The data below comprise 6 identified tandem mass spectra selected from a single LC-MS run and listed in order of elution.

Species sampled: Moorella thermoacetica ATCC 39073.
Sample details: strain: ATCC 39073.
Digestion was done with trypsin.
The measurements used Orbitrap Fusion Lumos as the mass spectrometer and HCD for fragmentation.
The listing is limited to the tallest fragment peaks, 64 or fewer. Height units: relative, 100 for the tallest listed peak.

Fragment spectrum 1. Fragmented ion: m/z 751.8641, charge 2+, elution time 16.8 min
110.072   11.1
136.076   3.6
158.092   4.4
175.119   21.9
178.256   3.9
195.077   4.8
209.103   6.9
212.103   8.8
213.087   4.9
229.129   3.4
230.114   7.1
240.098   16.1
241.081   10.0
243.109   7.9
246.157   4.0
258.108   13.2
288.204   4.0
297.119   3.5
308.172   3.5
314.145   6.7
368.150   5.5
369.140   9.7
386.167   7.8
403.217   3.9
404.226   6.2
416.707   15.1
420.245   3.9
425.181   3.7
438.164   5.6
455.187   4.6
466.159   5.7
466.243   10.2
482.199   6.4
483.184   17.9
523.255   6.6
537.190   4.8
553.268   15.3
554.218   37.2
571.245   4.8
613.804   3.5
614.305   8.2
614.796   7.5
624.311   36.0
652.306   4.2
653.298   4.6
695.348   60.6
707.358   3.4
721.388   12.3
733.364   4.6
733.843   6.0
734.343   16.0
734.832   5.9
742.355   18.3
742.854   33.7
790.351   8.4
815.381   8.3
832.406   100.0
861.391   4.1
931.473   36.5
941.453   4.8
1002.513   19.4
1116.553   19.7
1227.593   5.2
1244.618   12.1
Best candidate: QEQNAVHAASGYAR selected as M+1
Probability correct: 0.99
Formula: C62H96N22O22 | Stretches of unproven order: Q1-E2, G11-Y12
Matched peaks:
110.072   11.1 [imm(H)]
136.076   3.6 [imm(Y)]
158.092   4.4 [y1-NH3]
175.119   21.9 [y1]
178.256   3.9 [?]
195.077   4.8 [?]
209.103   6.9 [HA internal]
212.103   8.8 [?]
213.087   4.9 [?]
229.129   3.4 [y2-NH3]
230.114   7.1 [a2]
240.098   16.1 [b2-H2O]
241.081   10.0 [b2-NH3]
243.109   7.9 [QN internal]
246.157   4.0 [y2]
258.108   13.2 [b2]
288.204   4.0 [?]
297.119   3.5 [?]
308.172   3.5 [AVH internal]
314.145   6.7 [QNA internal]
368.150   5.5 [?]
369.140   9.7 [b3-NH3]
386.167   7.8 [b3]
403.217   3.9 [?]
404.226   6.2 [?]
416.707   15.1 [y8 2+]
420.245   3.9 [?]
425.181   3.7 [?]
438.164   5.6 [?]
455.187   4.6 [?]
466.159   5.7 [?]
466.243   10.2 [y4]
482.199   6.4 [b4-H2O]
483.184   17.9 [b4-NH3]
523.255   6.6 [?]
537.190   4.8 [?]
553.268   15.3 [y5]
554.218   37.2 [b5-NH3]
571.245   4.8 [b5]
613.804   3.5 [y12-H2O 2+]
614.305   8.2 [y12-H2O 2+ isotope]
614.796   7.5 [?]
624.311   36.0 [y6]
652.306   4.2 [b6-H2O]
653.298   4.6 [?]
695.348   60.6 [y7]
707.358   3.4 [?]
721.388   12.3 [?]
733.364   4.6 [?]
733.843   6.0 [?]
734.343   16.0 [?]
734.832   5.9 [?]
742.355   18.3 [prec-H2O 2+]
742.854   33.7 [prec-NH3 2+]
790.351   8.4 [b7-NH3]
815.381   8.3 [y8-NH3]
832.406   100.0 [y8]
861.391   4.1 [b8-NH3]
931.473   36.5 [y9]
941.453   4.8 [?]
1002.513   19.4 [y10]
1116.553   19.7 [y11]
1227.593   5.2 [y12-NH3]
1244.618   12.1 [y12]

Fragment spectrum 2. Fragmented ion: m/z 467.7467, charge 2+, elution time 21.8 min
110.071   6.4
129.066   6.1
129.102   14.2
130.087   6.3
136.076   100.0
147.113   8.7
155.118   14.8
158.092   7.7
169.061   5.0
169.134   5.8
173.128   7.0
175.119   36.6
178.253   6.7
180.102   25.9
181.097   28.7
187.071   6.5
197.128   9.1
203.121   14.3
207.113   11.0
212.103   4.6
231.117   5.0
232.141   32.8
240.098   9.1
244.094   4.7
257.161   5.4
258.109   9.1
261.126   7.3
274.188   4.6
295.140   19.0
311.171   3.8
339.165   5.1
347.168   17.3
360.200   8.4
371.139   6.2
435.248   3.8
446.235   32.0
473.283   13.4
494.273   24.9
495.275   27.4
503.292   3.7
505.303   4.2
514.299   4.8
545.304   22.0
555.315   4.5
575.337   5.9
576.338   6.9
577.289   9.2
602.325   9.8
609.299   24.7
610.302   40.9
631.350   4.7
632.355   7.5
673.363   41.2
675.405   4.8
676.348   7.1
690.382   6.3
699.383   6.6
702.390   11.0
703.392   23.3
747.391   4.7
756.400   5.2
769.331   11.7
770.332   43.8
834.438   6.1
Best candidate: LM[Oxidation]AELAGGR selected as M+1
Probability correct: 0.99
Formula: C38H68N12O13S | Stretches of unproven order: L1-M2, A6-G7
Matched peaks:
110.071   6.4 [?]
129.066   6.1 [?]
129.102   14.2 [?]
130.087   6.3 [?]
136.076   100.0 [?]
147.113   8.7 [?]
155.118   14.8 [?]
158.092   7.7 [y1-NH3]
169.061   5.0 [?]
169.134   5.8 [?]
173.128   7.0 [?]
175.119   36.6 [y1]
178.253   6.7 [?]
180.102   25.9 [?]
181.097   28.7 [?]
187.071   6.5 [?]
197.128   9.1 [b2-CH4SO]
203.121   14.3 [?]
207.113   11.0 [?]
212.103   4.6 [?]
231.117   5.0 [?]
232.141   32.8 [y2]
240.098   9.1 [?]
244.094   4.7 [?]
257.161   5.4 [?]
258.109   9.1 [?]
261.126   7.3 [b2]
274.188   4.6 [?]
295.140   19.0 [?]
311.171   3.8 [?]
339.165   5.1 [?]
347.168   17.3 [?]
360.200   8.4 [y4]
371.139   6.2 [?]
435.248   3.8 [prec-CH4SO 2+]
446.235   32.0 [?]
473.283   13.4 [y5]
494.273   24.9 [?]
495.275   27.4 [?]
503.292   3.7 [?]
505.303   4.2 [?]
514.299   4.8 [?]
545.304   22.0 [?]
555.315   4.5 [?]
575.337   5.9 [?]
576.338   6.9 [?]
577.289   9.2 [?]
602.325   9.8 [y6]
609.299   24.7 [?]
610.302   40.9 [?]
631.350   4.7 [?]
632.355   7.5 [?]
673.363   41.2 [y7]
675.405   4.8 [?]
676.348   7.1 [?]
690.382   6.3 [?]
699.383   6.6 [?]
702.390   11.0 [?]
703.392   23.3 [?]
747.391   4.7 [?]
756.400   5.2 [y8-CH4SO]
769.331   11.7 [?]
770.332   43.8 [?]
834.438   6.1 [?]

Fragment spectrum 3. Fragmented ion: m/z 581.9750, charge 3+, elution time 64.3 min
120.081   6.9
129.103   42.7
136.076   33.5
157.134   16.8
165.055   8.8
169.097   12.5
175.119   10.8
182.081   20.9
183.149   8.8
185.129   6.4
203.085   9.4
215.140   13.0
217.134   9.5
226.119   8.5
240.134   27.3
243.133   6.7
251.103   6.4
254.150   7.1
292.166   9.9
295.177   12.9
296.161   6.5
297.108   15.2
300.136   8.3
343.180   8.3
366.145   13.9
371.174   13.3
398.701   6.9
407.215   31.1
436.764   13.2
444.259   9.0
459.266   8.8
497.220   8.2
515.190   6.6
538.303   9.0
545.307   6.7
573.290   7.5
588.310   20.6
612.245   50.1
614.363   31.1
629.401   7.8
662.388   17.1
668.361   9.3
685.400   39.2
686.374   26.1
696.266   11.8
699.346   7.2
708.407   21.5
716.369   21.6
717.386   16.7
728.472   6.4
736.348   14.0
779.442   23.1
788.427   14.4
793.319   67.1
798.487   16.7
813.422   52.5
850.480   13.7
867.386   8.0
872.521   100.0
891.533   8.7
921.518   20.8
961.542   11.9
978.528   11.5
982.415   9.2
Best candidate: DKLDTIPFPQEANVR selected as M+1
Probability correct: 0.99
Formula: C77H123N21O25 | Stretches of unproven order: D1-T5, P7-F8, A12-V14
Matched peaks:
120.081   6.9 [imm(F)]
129.103   42.7 [?]
136.076   33.5 [?]
157.134   16.8 [?]
165.055   8.8 [?]
169.097   12.5 [?]
175.119   10.8 [y1]
182.081   20.9 [?]
183.149   8.8 [?]
185.129   6.4 [?]
203.085   9.4 [?]
215.140   13.0 [?]
217.134   9.5 [?]
226.119   8.5 [b2-H2O]
240.134   27.3 [?]
243.133   6.7 [?]
251.103   6.4 [?]
254.150   7.1 [?]
292.166   9.9 [?]
295.177   12.9 [?]
296.161   6.5 [?]
297.108   15.2 [?]
300.136   8.3 [?]
343.180   8.3 [?]
366.145   13.9 [?]
371.174   13.3 [?]
398.701   6.9 [y7-NH3 2+]
407.215   31.1 [y7 2+]
436.764   13.2 [?]
444.259   9.0 [?]
459.266   8.8 [y4]
497.220   8.2 [?]
515.190   6.6 [?]
538.303   9.0 [?]
545.307   6.7 [?]
573.290   7.5 [b5]
588.310   20.6 [y5]
612.245   50.1 [?]
614.363   31.1 [?]
629.401   7.8 [?]
662.388   17.1 [?]
668.361   9.3 [b6-H2O]
685.400   39.2 [?]
686.374   26.1 [b6]
696.266   11.8 [?]
699.346   7.2 [y6-NH3]
708.407   21.5 [?]
716.369   21.6 [y6]
717.386   16.7 [?]
728.472   6.4 [?]
736.348   14.0 [?]
779.442   23.1 [?]
788.427   14.4 [?]
793.319   67.1 [?]
798.487   16.7 [?]
813.422   52.5 [y7]
850.480   13.7 [?]
867.386   8.0 [?]
872.521   100.0 [?]
891.533   8.7 [?]
921.518   20.8 [?]
961.542   11.9 [?]
978.528   11.5 [?]
982.415   9.2 [?]

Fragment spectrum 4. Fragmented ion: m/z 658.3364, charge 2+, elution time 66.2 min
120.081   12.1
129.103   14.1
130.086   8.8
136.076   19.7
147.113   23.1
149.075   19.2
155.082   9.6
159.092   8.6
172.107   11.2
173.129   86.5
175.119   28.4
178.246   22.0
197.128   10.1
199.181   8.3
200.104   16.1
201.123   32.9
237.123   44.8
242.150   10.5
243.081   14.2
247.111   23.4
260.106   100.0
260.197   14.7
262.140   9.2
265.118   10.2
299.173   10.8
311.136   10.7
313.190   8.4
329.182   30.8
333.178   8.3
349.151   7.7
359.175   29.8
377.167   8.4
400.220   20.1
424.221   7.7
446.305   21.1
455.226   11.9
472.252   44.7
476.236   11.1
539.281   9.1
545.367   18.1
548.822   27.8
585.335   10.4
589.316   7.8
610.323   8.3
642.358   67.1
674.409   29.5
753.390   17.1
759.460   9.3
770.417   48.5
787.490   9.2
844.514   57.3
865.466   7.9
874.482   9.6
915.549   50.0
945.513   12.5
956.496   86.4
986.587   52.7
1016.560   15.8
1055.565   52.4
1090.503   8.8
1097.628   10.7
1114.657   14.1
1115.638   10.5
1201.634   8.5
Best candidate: MQVWQGLPAER selected as M+1
Probability correct: 0.99
Formula: C58H91N17O16S | Stretches of unproven order: M1-Q2, P8-E10
Matched peaks:
120.081   12.1 [?]
129.103   14.1 [?]
130.086   8.8 [?]
136.076   19.7 [?]
147.113   23.1 [?]
149.075   19.2 [?]
155.082   9.6 [?]
159.092   8.6 [imm(W)]
172.107   11.2 [?]
173.129   86.5 [?]
175.119   28.4 [y1]
178.246   22.0 [?]
197.128   10.1 [?]
199.181   8.3 [?]
200.104   16.1 [?]
201.123   32.9 [?]
237.123   44.8 [?]
242.150   10.5 [?]
243.081   14.2 [b2-NH3]
247.111   23.4 [?]
260.106   100.0 [b2]
260.197   14.7 [?]
262.140   9.2 [?]
265.118   10.2 [?]
299.173   10.8 [QGL internal]
311.136   10.7 [?]
313.190   8.4 [?]
329.182   30.8 [?]
333.178   8.3 [?]
349.151   7.7 [?]
359.175   29.8 [b3]
377.167   8.4 [?]
400.220   20.1 [?]
424.221   7.7 [?]
446.305   21.1 [?]
455.226   11.9 [y4-NH3]
472.252   44.7 [y4]
476.236   11.1 [?]
539.281   9.1 [?]
545.367   18.1 [?]
548.822   27.8 [?]
585.335   10.4 [y5]
589.316   7.8 [?]
610.323   8.3 [?]
642.358   67.1 [y6]
674.409   29.5 [?]
753.390   17.1 [y7-NH3]
759.460   9.3 [?]
770.417   48.5 [y7]
787.490   9.2 [?]
844.514   57.3 [?]
865.466   7.9 [?]
874.482   9.6 [?]
915.549   50.0 [?]
945.513   12.5 [?]
956.496   86.4 [y8]
986.587   52.7 [?]
1016.560   15.8 [?]
1055.565   52.4 [y9]
1090.503   8.8 [?]
1097.628   10.7 [?]
1114.657   14.1 [?]
1115.638   10.5 [?]
1201.634   8.5 [?]

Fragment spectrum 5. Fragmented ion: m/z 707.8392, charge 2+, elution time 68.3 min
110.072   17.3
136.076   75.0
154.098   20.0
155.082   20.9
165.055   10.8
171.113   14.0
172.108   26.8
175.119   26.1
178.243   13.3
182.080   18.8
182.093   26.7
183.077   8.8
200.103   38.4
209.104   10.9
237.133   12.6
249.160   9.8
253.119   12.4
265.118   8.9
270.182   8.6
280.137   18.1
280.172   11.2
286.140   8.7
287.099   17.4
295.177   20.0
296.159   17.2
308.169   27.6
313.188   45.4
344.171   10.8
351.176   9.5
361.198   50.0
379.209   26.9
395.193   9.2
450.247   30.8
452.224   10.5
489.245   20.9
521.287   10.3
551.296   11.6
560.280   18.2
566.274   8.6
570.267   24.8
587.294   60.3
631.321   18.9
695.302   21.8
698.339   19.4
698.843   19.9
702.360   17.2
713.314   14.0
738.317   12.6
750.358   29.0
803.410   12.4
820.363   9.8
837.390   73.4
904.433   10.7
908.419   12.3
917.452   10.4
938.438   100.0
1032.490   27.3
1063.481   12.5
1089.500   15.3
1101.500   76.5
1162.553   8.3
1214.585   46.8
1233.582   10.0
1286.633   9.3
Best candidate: QALYTSYPEWR selected as M+1
Probability correct: 0.90
Formula: C66H92N16O19 | Stretches of unproven order: Q1-A2, P8-E9
Matched peaks:
110.072   17.3 [?]
136.076   75.0 [imm(Y)]
154.098   20.0 [?]
155.082   20.9 [?]
165.055   10.8 [?]
171.113   14.0 [?]
172.108   26.8 [a2]
175.119   26.1 [y1]
178.243   13.3 [?]
182.080   18.8 [?]
182.093   26.7 [b2-H2O]
183.077   8.8 [b2-NH3]
200.103   38.4 [b2]
209.104   10.9 [?]
237.133   12.6 [?]
249.160   9.8 [?]
253.119   12.4 [?]
265.118   8.9 [YT internal]
270.182   8.6 [?]
280.137   18.1 [?]
280.172   11.2 [?]
286.140   8.7 [?]
287.099   17.4 [?]
295.177   20.0 [b3-H2O]
296.159   17.2 [b3-NH3]
308.169   27.6 [?]
313.188   45.4 [b3]
344.171   10.8 [y2-NH3]
351.176   9.5 [?]
361.198   50.0 [y2]
379.209   26.9 [?]
395.193   9.2 [?]
450.247   30.8 [?]
452.224   10.5 [?]
489.245   20.9 [?]
521.287   10.3 [?]
551.296   11.6 [?]
560.280   18.2 [?]
566.274   8.6 [?]
570.267   24.8 [y4-NH3]
587.294   60.3 [y4]
631.321   18.9 [?]
695.302   21.8 [?]
698.339   19.4 [prec-H2O 2+]
698.843   19.9 [prec-H2O 2+ isotope]
702.360   17.2 [?]
713.314   14.0 [?]
738.317   12.6 [?]
750.358   29.0 [y5]
803.410   12.4 [?]
820.363   9.8 [y6-NH3]
837.390   73.4 [y6]
904.433   10.7 [?]
908.419   12.3 [?]
917.452   10.4 [?]
938.438   100.0 [y7]
1032.490   27.3 [?]
1063.481   12.5 [?]
1089.500   15.3 [?]
1101.500   76.5 [y8]
1162.553   8.3 [?]
1214.585   46.8 [y9]
1233.582   10.0 [?]
1286.633   9.3 [?]

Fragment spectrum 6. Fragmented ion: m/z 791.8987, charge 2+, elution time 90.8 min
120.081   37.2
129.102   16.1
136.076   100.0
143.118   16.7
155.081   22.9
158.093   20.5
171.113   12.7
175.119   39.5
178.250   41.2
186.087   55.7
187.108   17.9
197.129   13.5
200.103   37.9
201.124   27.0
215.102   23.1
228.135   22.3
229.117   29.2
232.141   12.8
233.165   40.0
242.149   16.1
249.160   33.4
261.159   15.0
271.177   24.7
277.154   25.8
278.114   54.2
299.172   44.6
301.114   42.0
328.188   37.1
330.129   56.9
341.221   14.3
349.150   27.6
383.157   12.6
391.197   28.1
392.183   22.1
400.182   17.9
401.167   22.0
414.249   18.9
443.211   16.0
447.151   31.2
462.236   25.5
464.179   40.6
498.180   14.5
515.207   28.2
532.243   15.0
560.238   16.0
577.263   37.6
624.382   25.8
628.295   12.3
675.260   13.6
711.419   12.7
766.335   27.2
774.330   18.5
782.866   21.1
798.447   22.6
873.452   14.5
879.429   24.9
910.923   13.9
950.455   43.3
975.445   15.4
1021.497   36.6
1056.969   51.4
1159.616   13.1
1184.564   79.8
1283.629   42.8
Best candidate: GAAVVYAALFEEEGR selected as M+1
Probability correct: 0.99
Formula: C71H108N18O23 | Stretches of unproven order: G1-A3, F10-E13
Matched peaks:
120.081   37.2 [imm(F)]
129.102   16.1 [?]
136.076   100.0 [imm(Y)]
143.118   16.7 [?]
155.081   22.9 [?]
158.093   20.5 [y1-NH3]
171.113   12.7 [?]
175.119   39.5 [y1]
178.250   41.2 [?]
186.087   55.7 [?]
187.108   17.9 [?]
197.129   13.5 [?]
200.103   37.9 [b3]
201.124   27.0 [?]
215.102   23.1 [?]
228.135   22.3 [?]
229.117   29.2 [?]
232.141   12.8 [y2]
233.165   40.0 [?]
242.149   16.1 [AAV internal]
249.160   33.4 [?]
261.159   15.0 [?]
271.177   24.7 [a4]
277.154   25.8 [?]
278.114   54.2 [?]
299.172   44.6 [b4]
301.114   42.0 [?]
328.188   37.1 [?]
330.129   56.9 [?]
341.221   14.3 [AAVV internal]
349.150   27.6 [?]
383.157   12.6 [?]
391.197   28.1 [?]
392.183   22.1 [?]
400.182   17.9 [?]
401.167   22.0 [?]
414.249   18.9 [?]
443.211   16.0 [?]
447.151   31.2 [?]
462.236   25.5 [?]
464.179   40.6 [?]
498.180   14.5 [?]
515.207   28.2 [?]
532.243   15.0 [?]
560.238   16.0 [?]
577.263   37.6 [?]
624.382   25.8 [?]
628.295   12.3 [?]
675.260   13.6 [?]
711.419   12.7 [?]
766.335   27.2 [y6]
774.330   18.5 [?]
782.866   21.1 [?]
798.447   22.6 [b9-H2O]
873.452   14.5 [?]
879.429   24.9 [y7]
910.923   13.9 [?]
950.455   43.3 [y8]
975.445   15.4 [?]
1021.497   36.6 [y9]
1056.969   51.4 [?]
1159.616   13.1 [?]
1184.564   79.8 [y10]
1283.629   42.8 [y11]